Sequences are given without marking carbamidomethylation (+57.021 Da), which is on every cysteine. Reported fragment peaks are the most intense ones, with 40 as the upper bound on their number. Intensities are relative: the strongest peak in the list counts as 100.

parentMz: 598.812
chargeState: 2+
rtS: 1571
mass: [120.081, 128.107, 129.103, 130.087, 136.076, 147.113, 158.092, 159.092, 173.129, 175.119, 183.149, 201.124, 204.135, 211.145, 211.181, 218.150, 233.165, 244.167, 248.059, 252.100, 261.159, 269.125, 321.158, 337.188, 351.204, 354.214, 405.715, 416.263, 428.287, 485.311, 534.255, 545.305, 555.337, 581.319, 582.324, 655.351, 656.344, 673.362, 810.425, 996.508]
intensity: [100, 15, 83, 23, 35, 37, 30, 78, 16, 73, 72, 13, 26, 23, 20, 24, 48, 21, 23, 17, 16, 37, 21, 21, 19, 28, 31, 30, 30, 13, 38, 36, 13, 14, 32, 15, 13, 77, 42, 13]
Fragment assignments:
175.12: y1+
416.26: y4+
545.31: y5+
673.36: y6+
337.19: y6++
810.43: y7+
405.72: y7++
996.51: y8+
201.12: b2+
158.09: y1-NH3+
655.35: y6-H2O+
656.34: y6-NH3+
173.13: a2+
159.09: W immonium
Likeliest peptide: VTWHQEGALR, probability 99%
Calculated monoisotopic mass: 1195.6098 Da
Cleavages seen: 6 of 9
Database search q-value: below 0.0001
Measured neutral mass: 1195.609 Da

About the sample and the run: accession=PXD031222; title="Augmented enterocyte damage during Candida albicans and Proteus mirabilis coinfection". The study's record names Candida albicans and Proteus mirabilis HI4320. Sample details: strain: HI4320; medium: KBM cell culture medium; treatment: none (unconditioned medium); time: 5 h. Protein cleavage by trypsin. The mass spectrometer used for acquisition was Q Exactive HF.